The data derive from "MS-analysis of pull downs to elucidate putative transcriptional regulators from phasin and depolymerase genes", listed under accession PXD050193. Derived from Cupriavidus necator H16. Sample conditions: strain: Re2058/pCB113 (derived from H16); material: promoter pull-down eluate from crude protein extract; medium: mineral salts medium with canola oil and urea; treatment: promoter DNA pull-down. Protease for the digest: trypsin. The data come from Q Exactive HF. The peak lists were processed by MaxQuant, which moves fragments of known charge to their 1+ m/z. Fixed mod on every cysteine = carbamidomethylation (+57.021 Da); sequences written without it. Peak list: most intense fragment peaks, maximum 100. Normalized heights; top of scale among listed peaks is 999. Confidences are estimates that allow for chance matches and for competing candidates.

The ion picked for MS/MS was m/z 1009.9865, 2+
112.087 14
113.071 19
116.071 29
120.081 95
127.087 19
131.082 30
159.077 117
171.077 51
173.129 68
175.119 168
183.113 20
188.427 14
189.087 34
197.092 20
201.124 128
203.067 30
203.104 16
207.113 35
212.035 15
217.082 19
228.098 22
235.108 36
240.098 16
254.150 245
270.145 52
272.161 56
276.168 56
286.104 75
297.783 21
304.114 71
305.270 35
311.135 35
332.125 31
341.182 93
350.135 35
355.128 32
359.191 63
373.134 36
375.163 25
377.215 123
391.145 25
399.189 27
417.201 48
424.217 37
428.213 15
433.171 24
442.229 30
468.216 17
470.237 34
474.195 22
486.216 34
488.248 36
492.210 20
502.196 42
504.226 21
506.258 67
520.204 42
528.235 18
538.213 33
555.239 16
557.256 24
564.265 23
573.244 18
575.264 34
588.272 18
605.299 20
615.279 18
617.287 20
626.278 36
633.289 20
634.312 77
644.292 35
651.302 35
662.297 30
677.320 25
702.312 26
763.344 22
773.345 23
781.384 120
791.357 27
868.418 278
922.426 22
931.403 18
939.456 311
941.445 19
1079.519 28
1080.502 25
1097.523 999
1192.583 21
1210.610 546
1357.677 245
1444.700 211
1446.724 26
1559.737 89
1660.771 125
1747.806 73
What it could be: {"ASLSTDSFISAASFQETTR": "almost certain"}
Mods: none | Error: -0.4 ppm | Share of listed intensity explained: 82% | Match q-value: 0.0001 | From protein: DNA-directed RNA polymerase subunit beta' (rpoC, Q0K607) | Species: Cupriavidus necator | Precursor neutral mass: 2017.958 Da
Marked peaks:
  175.119 y1
  276.168 y2
  377.215 y3
  506.258 y4
  634.312 y5
  781.384 y6
  868.418 y7
  939.456 y8
  1097.523 y10
  1210.610 y11
  1357.677 y12
  1444.700 y13
  1559.737 y14
  1660.771 y15
  1747.806 y16
  159.077 b2
  272.161 b3
  359.191 b4
  575.264 b6
  662.297 b7
  488.248 y4-H2O
  617.287 y5-NH3
  922.426 y8-NH3
  1079.519 y10-H2O
  1192.583 y11-H2O
  254.150 b3-H2O
  341.182 b4-H2O
  442.229 b5-H2O
  557.256 b6-H2O
  644.292 b7-H2O
  791.357 b8-H2O
  131.082 a2
  171.077 internal ST-H2O
  173.129 internal SL-CO
  183.113 internal SL-H2O
  189.087 internal ST
  201.124 internal SL
  203.067 internal DS
  203.104 internal TT
  207.113 internal SF-CO
  217.082 internal TD
  235.108 internal SF
  286.104 internal STD-H2O
  304.114 internal STD
  332.125 internal DSF-H2O
  350.135 internal DSF
  391.145 internal STDS
  417.201 internal LSTD
  492.210 internal SFQE
  112.087 immonium R-NH3
  120.081 immonium F